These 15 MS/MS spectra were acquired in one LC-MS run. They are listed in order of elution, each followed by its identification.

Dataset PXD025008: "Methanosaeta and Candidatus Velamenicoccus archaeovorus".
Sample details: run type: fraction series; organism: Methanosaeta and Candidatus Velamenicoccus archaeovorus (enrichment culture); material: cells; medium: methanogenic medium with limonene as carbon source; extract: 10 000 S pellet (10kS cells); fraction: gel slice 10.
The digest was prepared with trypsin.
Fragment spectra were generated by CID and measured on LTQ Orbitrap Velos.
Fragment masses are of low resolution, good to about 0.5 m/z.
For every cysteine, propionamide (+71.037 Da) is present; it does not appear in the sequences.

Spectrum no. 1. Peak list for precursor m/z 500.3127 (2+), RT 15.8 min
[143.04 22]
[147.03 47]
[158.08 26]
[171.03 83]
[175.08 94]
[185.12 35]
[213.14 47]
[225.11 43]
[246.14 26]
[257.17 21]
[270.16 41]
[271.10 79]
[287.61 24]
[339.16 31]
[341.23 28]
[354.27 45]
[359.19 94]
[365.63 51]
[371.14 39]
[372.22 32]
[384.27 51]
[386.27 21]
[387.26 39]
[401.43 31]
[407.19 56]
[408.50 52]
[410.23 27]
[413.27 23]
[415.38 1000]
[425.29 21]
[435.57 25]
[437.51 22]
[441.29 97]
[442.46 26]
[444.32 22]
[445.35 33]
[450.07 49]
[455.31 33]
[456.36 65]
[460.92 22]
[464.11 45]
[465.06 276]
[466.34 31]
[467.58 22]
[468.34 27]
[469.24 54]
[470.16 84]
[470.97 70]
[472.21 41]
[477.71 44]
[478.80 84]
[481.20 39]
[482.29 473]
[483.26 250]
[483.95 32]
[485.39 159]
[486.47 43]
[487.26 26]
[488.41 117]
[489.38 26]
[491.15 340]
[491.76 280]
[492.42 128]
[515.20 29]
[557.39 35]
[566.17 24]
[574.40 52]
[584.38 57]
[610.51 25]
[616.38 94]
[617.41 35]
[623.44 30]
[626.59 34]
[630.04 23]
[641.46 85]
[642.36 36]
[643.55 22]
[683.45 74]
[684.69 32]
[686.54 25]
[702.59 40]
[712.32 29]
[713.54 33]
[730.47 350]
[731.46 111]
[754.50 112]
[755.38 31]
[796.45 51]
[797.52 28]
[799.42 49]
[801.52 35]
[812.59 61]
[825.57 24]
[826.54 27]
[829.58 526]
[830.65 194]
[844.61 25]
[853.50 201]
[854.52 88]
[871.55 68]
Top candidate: AVVNKELVK [almost certain]
Mods: none
Formula: C45H82N12O13
Intensity explained: 49%
Fragment ions:
ion	m/z
b2	171.03
y2	246.14
b3	270.16
y3	359.19
b4	384.27
y7^2	415.38
y8^2	465.06
y4	488.41
y4 iso1	489.38
parent-18^2	491.15
y5	616.38
y5 iso1	617.41
b6-18	623.44
b6	641.46
b6 iso1	642.36
y6	730.47
y6 iso1	731.46
b7	754.50
b7 iso1	755.38
y7	829.58
y7 iso1	830.65
b8	853.50
b8 iso1	854.52

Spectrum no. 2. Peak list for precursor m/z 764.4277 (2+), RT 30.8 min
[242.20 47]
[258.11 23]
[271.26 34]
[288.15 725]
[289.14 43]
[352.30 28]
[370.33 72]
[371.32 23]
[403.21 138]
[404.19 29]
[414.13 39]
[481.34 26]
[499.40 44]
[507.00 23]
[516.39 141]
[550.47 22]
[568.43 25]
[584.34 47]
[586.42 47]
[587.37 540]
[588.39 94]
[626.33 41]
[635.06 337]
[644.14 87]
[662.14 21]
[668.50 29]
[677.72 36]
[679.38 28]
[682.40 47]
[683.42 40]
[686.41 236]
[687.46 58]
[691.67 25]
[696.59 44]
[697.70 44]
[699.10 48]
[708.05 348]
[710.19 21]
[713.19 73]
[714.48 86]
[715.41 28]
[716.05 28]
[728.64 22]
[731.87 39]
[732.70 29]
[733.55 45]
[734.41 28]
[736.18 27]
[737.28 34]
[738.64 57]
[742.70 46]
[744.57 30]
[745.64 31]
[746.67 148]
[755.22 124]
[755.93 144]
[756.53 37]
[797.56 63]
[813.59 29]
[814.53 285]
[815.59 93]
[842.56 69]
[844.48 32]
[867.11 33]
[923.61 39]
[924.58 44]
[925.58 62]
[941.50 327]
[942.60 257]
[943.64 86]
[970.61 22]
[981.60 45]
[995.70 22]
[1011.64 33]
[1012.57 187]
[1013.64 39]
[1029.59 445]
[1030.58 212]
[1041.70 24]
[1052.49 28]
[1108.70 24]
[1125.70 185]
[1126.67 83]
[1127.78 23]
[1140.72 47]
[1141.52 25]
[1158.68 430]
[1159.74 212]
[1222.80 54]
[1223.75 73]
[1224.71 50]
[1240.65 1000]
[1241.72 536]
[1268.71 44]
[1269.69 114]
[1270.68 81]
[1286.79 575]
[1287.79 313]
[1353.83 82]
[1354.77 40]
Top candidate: LKQESQQVALDLR [almost certain]
Mods: none
Formula: C65H114N20O22
Intensity explained: 83%
Fragment ions:
ion	m/z
b2	242.20
y2-17	271.26
y2	288.15
b3-18	352.30
b3	370.33
b3 iso1	371.32
y3	403.21
y3 iso1	404.19
b4-18	481.34
y4	516.39
b5-18	568.43
b5	586.42
y5	587.37
y5 iso1	588.39
y11-18^2	635.06
y11^2	644.14
y6	686.41
y6 iso1	687.46
y12^2	708.05
b6	714.48
b6 iso1	715.41
parent-18^2	755.22
y7-17	797.56
y7	814.53
y7 iso1	815.59
b7	842.56
b8-18	923.61
y8-17	925.58
b8	941.50
y8	942.60
y8 iso1	943.64
y9-18	1011.64
b9	1012.57
b9 iso1	1013.64
y9	1029.59
y9 iso1	1030.58
b10-17	1108.70
b10	1125.70
b10 iso1	1126.67
y10-18	1140.72
y10	1158.68
y10 iso1	1159.74
b11-17	1223.75
b11-17 iso1	1224.71
b11	1240.65
b11 iso1	1241.72
y11-18	1268.71
y11-17	1269.69
y11-17 iso1	1270.68
y11	1286.79
y11 iso1	1287.79
b12	1353.83
b12 iso1	1354.77

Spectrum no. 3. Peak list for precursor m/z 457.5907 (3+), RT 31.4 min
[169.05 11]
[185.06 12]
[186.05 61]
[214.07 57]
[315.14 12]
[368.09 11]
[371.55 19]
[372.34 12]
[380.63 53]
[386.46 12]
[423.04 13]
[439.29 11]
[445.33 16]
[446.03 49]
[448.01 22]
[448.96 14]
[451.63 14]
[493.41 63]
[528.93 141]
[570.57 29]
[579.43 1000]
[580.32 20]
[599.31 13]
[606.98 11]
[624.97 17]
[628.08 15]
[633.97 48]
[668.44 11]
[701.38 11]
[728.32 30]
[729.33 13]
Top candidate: NVTAGVNPMALKR [highly likely]
Mods: none
Formula: C58H103N19O17S
Intensity explained: 73%
Fragment ions:
ion	m/z
a2	186.05
b2	214.07
y9^2	493.41
y10^2	528.93
y11^2	579.43

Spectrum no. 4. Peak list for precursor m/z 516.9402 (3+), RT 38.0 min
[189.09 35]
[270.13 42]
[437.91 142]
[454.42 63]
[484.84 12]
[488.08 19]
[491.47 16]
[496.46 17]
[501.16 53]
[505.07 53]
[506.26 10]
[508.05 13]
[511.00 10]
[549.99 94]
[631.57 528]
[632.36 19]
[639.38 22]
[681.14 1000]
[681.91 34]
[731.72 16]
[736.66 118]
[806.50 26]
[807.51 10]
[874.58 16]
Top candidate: STVYSHPEGVVVFK [highly likely]
Mods: none
Formula: C72H109N17O21
Intensity explained: 81%
Fragment ions:
ion	m/z
b2	189.09
b3-18	270.13
y8^2	437.91
y12^3	454.42
y10^2	549.99
y11^2	631.57
y12^2	681.14
y8	874.58

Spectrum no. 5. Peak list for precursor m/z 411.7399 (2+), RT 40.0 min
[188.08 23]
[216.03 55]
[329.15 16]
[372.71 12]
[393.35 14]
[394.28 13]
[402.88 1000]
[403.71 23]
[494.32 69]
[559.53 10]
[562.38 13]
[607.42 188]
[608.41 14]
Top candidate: NTLFSIK [highly likely]
Mods: none
Formula: C38H63N9O11
Intensity explained: 93%
Fragment ions:
ion	m/z
a2	188.08
b2	216.03
parent-18^2	402.88
y4	494.32
y5	607.42
y5 iso1	608.41

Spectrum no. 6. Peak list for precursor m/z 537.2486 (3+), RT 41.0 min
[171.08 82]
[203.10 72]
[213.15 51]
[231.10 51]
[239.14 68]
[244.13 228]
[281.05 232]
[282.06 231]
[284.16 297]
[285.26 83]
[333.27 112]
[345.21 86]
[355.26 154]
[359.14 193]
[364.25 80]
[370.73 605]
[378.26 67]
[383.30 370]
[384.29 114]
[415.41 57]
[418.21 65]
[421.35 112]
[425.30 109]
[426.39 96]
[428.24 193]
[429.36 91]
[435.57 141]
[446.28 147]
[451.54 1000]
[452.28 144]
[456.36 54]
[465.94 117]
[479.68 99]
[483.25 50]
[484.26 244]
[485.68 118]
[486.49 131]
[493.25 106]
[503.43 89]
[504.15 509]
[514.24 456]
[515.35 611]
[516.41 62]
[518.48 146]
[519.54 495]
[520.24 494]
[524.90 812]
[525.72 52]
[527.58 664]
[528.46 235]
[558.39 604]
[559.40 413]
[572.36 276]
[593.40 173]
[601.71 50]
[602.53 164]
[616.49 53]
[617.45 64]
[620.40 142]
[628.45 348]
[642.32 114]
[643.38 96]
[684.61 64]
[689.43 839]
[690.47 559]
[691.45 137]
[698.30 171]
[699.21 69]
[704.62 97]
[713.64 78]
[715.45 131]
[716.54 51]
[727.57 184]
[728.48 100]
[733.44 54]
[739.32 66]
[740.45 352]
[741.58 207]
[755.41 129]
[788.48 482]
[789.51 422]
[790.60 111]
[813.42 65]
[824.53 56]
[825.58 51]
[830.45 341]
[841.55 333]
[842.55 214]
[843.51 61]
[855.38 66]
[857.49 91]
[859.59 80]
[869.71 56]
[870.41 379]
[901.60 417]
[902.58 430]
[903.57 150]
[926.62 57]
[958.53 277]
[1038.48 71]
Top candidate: HIM[Oxidation]EDIDPAFYSR [almost certain]
Mods: oxidation on M3
Formula: C71H104N18O23S
Intensity explained: 16%
Fragment ions:
ion	m/z
y3^2	213.15
y2-18	244.13
y6^2	370.73
b6^2	378.26
y3	425.30
y7^2	428.24
b8^2	484.26
y4	572.36
b10^2	593.40
b5	642.32
y6	740.45
y6 iso1	741.58
b6	755.41
y7	855.38
b7	870.41
b9	1038.48

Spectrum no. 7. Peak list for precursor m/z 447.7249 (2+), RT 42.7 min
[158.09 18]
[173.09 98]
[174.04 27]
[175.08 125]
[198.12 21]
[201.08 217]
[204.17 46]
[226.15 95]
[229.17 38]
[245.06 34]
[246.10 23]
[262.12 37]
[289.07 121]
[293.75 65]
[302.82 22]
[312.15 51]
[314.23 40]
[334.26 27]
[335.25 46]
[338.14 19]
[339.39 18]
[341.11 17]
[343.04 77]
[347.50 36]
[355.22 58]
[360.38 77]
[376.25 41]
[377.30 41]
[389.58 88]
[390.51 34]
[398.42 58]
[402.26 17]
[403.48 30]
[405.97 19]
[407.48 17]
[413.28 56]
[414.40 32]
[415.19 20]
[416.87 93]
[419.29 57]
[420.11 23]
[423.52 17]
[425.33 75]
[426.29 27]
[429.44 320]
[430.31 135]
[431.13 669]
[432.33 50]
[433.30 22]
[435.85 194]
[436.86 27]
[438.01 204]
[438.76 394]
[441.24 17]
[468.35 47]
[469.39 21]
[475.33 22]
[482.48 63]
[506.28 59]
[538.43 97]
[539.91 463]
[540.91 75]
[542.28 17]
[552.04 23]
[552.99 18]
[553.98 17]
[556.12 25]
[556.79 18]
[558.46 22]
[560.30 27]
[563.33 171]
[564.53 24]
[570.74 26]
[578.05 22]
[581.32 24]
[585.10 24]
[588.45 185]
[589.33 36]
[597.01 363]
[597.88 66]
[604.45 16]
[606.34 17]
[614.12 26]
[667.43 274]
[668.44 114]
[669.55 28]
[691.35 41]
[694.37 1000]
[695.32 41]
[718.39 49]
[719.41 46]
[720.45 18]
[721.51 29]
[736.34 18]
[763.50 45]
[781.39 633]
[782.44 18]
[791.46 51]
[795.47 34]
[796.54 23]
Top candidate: ISMDIMGK [highly likely]
Mods: none
Formula: C37H67N9O12S2
Intensity explained: 32%
Fragment ions:
ion	m/z
a2	173.09
b2	201.08
y2	204.17
b3-18	314.23
y3	335.25
parent-18^2	438.76
b5	560.30
y5	563.33
b6	691.35
y6	694.37
y6 iso1	695.32
y7	781.39
y7 iso1	782.44

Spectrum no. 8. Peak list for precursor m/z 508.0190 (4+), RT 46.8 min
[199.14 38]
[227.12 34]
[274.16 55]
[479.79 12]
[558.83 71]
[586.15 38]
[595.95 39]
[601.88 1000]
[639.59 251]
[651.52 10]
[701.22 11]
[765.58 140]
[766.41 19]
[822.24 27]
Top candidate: ILEESRQEVEKLGEDVR [highly likely]
Mods: none
Formula: C85H145N25O32
Intensity explained: 85%
Fragment ions:
ion	m/z
a2	199.14
b2	227.12
y2	274.16
y14^3	558.83
b15^3	586.15
y15^3	601.88
y16^3	639.59

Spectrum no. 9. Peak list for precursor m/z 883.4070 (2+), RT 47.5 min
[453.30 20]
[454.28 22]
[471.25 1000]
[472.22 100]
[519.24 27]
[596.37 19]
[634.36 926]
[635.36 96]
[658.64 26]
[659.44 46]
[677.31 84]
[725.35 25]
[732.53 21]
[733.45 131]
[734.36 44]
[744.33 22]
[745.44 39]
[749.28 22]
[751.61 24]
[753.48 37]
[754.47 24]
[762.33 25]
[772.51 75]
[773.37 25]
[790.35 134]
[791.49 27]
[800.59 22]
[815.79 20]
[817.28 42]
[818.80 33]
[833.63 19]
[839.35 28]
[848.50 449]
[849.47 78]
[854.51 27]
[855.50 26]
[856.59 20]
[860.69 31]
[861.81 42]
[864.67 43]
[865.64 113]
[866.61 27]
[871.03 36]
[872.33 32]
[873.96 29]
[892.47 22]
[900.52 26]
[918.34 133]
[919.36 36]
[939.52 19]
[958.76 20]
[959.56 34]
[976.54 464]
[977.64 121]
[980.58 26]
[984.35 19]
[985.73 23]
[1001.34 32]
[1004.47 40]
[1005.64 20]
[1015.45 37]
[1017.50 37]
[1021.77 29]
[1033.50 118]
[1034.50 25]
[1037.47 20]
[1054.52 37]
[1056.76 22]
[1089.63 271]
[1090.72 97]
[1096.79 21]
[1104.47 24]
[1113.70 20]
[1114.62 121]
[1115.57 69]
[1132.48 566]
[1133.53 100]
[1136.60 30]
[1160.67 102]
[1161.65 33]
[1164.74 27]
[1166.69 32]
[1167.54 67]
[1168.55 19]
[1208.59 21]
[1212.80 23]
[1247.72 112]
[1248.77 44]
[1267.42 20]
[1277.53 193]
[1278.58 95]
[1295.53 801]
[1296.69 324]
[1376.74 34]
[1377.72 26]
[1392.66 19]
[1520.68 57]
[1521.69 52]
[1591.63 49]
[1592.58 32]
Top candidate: MEEESALQDVYPGAAR [almost certain]
Mods: none
Formula: C74H116N20O28S
Intensity explained: 79%
Fragment ions:
ion	m/z
y5-18	453.30
y5-17	454.28
y5	471.25
y5 iso1	472.22
b4	519.24
y6	634.36
y6 iso1	635.36
b6	677.31
y7	733.45
y7 iso1	734.36
a7	762.33
b7	790.35
b7 iso1	791.49
y8	848.50
y8 iso1	849.47
b8-18	900.52
b8	918.34
b8 iso1	919.36
y9-17	959.56
y9	976.54
y9 iso1	977.64
b9-18	1015.45
b9	1033.50
b9 iso1	1034.50
y10	1089.63
y10 iso1	1090.72
b10-18	1114.62
b10	1132.48
b10 iso1	1133.53
y11	1160.67
y11 iso1	1161.65
y12	1247.72
y12 iso1	1248.77
b11-18	1277.53
b11	1295.53
b11 iso1	1296.69
y13	1376.74
y13 iso1	1377.72
b12	1392.66
b14	1520.68
b14 iso1	1521.69

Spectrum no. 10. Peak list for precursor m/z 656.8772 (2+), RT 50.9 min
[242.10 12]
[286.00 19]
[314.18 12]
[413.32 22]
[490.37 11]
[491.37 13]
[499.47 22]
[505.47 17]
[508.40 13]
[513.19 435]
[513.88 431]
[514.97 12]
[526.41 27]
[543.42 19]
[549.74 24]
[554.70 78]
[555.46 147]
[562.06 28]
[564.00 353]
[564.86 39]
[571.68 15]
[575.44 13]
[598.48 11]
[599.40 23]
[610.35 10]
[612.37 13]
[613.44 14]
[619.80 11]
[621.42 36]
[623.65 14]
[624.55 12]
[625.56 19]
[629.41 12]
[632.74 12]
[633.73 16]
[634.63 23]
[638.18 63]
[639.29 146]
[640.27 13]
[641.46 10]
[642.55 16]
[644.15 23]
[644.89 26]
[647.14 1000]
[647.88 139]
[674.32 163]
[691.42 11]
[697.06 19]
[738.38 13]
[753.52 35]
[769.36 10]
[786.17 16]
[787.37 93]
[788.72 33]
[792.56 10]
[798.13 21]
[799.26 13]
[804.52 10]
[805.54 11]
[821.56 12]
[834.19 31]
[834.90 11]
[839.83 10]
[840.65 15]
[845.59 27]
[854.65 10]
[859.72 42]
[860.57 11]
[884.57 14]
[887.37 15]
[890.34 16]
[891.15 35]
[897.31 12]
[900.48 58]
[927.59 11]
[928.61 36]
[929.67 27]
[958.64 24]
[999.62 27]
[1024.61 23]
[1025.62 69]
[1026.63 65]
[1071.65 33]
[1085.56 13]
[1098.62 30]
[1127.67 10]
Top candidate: TIVVILPDTGER [highly likely]
Mods: none
Formula: C58H101N15O19
Intensity explained: 17%
Fragment ions:
ion	m/z
b4	413.32
b5	526.41
y10^2	549.74
b6-18	621.42
b6	639.29
b6 iso1	640.27
parent-18^2	647.88
y6	674.32
y7	787.37
y8	900.48
y9	999.62
y10	1098.62

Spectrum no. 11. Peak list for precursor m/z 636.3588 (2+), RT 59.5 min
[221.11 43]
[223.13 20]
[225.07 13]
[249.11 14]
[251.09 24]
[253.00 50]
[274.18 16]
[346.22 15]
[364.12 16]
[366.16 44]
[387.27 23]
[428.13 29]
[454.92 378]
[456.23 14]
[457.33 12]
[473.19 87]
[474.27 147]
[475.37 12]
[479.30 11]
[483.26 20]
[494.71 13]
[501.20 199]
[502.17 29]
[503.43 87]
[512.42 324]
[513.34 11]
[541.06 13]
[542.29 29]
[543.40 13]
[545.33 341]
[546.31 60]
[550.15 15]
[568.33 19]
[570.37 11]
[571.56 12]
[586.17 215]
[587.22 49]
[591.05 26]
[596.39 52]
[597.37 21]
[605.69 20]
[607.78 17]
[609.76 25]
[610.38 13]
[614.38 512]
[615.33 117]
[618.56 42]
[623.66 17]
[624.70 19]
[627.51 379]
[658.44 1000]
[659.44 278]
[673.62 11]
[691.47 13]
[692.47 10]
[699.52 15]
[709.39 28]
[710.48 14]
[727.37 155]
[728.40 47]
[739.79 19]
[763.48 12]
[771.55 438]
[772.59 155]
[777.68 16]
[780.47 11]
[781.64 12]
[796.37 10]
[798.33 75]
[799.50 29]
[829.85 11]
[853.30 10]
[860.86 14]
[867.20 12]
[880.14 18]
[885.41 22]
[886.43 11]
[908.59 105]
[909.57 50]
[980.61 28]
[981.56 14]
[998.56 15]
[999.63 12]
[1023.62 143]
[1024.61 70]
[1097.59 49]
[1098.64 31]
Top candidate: TFDHIIASLVR [almost certain]
Mods: none
Formula: C58H94N16O16
Intensity explained: 87%
Fragment ions:
ion	m/z
a2	221.11
y3	387.27
y8^2	454.92
a4	473.19
y4	474.27
y4 iso1	475.37
b4	501.20
b4 iso1	502.17
y9-18^2	503.43
y9^2	512.42
y5	545.33
y5 iso1	546.31
y10^2	586.17
b5-18	596.39
b5-18 iso1	597.37
b5	614.38
b5 iso1	615.33
parent-18^2	627.51
y6	658.44
y6 iso1	659.44
b6-18	709.39
b6-18 iso1	710.48
b6	727.37
b6 iso1	728.40
y7	771.55
y7 iso1	772.59
b7	798.33
b7 iso1	799.50
b8	885.41
b8 iso1	886.43
y8	908.59
y8 iso1	909.57
b9-18	980.61
b9-18 iso1	981.56
y9	1023.62
y9 iso1	1024.61
b10	1097.59
b10 iso1	1098.64

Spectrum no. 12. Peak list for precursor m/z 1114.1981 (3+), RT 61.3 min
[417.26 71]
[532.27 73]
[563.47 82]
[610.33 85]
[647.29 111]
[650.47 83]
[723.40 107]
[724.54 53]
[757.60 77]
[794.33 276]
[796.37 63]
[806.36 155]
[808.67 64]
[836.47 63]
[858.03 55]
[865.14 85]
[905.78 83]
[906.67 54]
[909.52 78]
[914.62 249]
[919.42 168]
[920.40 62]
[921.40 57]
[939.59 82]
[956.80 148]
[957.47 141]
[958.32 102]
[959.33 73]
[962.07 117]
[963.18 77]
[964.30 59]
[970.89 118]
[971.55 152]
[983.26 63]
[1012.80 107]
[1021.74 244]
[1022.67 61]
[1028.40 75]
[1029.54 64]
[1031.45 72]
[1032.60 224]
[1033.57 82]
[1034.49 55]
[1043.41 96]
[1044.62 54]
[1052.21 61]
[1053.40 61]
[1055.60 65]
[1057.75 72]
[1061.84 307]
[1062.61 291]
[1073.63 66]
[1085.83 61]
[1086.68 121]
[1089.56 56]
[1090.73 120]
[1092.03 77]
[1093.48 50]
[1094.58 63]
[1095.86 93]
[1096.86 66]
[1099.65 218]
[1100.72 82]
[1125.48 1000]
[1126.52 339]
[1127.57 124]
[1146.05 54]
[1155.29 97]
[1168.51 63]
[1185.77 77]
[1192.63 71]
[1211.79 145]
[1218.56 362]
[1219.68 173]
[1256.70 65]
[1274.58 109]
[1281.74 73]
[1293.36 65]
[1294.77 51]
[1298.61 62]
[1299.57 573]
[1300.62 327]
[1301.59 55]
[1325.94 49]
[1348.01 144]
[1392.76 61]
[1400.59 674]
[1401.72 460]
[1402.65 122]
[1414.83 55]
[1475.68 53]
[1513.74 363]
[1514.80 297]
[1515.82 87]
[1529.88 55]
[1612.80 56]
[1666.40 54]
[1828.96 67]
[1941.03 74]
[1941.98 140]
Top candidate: IKQDAEAYLGEPVNEAVITCPAYFDDNQR [almost certain]
Mods: only the fixed ones
Formula: C146H222N38O50S
Intensity explained: 62%
Fragment ions:
ion	m/z
y3	417.26
y4	532.27
y9^2	563.47
y5	647.29
y10^2	650.47
y6	794.33
b16^2	865.14
b17^2	914.62
b8	919.42
b8 iso1	920.40
y7	957.47
y7 iso1	958.32
b18-18^2	962.07
b18^2	970.89
b19^2	1021.74
y8	1028.40
b9	1032.60
b9 iso1	1033.57
y18^2	1061.84
b10	1089.56
b20-18^2	1099.65
y9	1125.48
y20-18^2	1146.05
y20^2	1155.29
b22^2	1192.63
y21^2	1211.79
b11	1218.56
b11 iso1	1219.68
b23^2	1274.58
y22^2	1293.36
b12-17	1298.61
y10	1299.57
y10 iso1	1300.62
b24^2	1348.01
y11	1400.59
y11 iso1	1401.72
b13	1414.83
y12	1513.74
y12 iso1	1514.80
y13	1612.80
b18	1941.03

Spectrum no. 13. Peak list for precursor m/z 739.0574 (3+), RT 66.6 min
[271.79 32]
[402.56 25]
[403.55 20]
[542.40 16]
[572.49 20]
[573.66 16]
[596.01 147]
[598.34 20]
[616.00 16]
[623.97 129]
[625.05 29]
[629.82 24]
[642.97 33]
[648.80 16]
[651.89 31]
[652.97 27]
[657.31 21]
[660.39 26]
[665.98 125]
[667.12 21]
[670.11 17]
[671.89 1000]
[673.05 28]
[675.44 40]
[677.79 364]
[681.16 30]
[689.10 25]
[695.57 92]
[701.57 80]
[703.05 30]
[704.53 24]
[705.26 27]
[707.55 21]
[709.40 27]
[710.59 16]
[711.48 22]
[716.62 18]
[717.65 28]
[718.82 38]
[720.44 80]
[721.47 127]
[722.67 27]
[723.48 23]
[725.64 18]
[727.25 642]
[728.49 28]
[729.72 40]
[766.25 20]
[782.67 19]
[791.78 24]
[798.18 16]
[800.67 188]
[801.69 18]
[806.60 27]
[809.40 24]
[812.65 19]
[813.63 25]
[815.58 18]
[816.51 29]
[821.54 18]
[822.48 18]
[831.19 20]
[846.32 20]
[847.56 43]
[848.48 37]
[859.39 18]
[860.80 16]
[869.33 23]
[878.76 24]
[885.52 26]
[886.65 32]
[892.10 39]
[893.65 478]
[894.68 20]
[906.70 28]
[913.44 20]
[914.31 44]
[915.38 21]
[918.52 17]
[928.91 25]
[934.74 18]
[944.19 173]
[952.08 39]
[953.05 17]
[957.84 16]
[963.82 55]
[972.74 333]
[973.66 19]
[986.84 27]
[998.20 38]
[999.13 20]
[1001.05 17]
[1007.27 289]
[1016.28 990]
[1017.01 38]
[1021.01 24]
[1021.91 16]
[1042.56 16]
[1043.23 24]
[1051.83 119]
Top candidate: LASGTWQQIVLVDFDNRPR [almost certain]
Mods: none
Formula: C99H155N29O29
Intensity explained: 58%
Fragment ions:
ion	m/z
y14^3	596.01
b6-18	598.34
y5	657.31
y17-18^3 or y11^2	671.89
y17^3	677.79
y18-18^3	695.57
y18^3	701.57
y13^2	800.67
y14^2	893.65
y15^2	944.19
y16^2 or b17^2	972.74
y17-18^2	1007.27
y17^2	1016.28
y18^2	1051.83

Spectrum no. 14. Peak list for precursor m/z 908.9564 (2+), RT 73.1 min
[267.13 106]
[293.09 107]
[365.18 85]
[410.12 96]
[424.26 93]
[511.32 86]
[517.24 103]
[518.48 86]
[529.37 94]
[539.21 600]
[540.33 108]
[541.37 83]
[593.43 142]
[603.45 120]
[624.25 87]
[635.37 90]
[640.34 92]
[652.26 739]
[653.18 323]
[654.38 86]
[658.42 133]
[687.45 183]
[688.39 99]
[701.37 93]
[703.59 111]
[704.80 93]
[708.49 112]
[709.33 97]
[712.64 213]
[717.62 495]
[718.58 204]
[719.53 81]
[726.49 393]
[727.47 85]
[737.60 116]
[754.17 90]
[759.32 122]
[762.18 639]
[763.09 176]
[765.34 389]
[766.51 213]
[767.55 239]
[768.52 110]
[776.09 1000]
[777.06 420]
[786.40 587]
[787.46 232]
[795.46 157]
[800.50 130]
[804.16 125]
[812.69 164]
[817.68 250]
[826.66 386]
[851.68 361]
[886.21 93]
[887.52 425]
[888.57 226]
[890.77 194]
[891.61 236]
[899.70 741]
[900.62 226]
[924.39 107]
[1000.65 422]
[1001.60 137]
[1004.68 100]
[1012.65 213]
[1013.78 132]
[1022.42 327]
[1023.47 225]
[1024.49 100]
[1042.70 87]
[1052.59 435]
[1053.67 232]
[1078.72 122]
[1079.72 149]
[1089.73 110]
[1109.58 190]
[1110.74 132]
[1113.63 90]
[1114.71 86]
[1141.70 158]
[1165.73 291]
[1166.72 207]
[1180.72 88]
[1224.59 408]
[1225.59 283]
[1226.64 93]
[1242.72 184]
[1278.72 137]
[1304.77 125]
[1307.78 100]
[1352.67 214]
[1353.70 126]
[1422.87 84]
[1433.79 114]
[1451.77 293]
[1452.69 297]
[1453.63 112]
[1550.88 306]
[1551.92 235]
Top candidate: DMYEIIKESDKVVTF [almost certain]
Mods: none
Formula: C82H129N17O27S
Intensity explained: 53%
Fragment ions:
ion	m/z
y2	267.13
b3	410.12
b4	539.21
b4 iso1	540.33
y5	593.43
a5	624.25
b5	652.26
b5 iso1	653.18
y6	708.49
b12^2	726.49
b6	765.34
b6 iso1	766.51
b13^2	776.09
y13^2	786.40
y7	795.46
b14^2	826.66
y14^2	851.68
parent-18^2	899.70
y8	924.39
b8	1022.42
b8 iso1	1023.47
y9	1052.59
y9 iso1	1053.67
b9	1109.58
b9 iso1	1110.74
y10	1165.73
y10 iso1	1166.72
b10	1224.59
b10 iso1	1225.59
y11	1278.72
b11	1352.67
b11 iso1	1353.70
b12-18	1433.79
b12	1451.77
b12 iso1	1452.69
b13	1550.88
b13 iso1	1551.92

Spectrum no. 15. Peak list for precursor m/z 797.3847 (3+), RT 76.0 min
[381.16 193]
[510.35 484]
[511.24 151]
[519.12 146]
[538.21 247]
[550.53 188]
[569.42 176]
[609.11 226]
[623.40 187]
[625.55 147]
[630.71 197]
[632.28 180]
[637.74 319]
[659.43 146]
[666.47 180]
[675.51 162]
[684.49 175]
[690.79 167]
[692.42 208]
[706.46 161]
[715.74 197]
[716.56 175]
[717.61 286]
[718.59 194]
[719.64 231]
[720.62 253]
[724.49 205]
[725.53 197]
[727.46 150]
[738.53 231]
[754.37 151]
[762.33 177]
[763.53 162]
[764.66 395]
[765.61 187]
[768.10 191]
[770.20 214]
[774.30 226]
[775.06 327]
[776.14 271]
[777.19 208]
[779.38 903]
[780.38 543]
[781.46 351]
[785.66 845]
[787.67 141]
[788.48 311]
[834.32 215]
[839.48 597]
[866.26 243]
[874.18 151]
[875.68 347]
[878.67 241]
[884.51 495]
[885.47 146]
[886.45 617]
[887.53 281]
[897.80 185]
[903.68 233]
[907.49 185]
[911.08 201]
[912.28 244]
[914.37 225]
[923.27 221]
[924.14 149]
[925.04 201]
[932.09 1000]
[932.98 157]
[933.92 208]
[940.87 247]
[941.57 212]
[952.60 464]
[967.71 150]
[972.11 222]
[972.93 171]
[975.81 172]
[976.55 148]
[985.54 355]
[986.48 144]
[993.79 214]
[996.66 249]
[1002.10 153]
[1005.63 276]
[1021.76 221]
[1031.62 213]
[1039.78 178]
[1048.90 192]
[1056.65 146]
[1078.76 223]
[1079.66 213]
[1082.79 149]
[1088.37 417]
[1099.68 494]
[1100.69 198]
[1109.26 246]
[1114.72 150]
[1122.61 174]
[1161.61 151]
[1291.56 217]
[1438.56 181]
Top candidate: NTDVDFAAQESLFLDTLESFK [almost certain]
Mods: none
Formula: C107H160N24O38
Intensity explained: 29%
Fragment ions:
ion	m/z
y3	381.16
y4	510.35
y4 iso1	511.24
y5	623.40
b6	692.42
y6	724.49
y13^2	779.38
b8 or b15^2	834.32
y7	839.48
b16-18^2	875.68
b16^2	884.51
b17-18^2	932.09
y8	952.60
b18^2	1005.63
y19^2	1088.37
y9	1099.68
y9 iso1	1100.69
b20^2	1122.61
b12	1291.56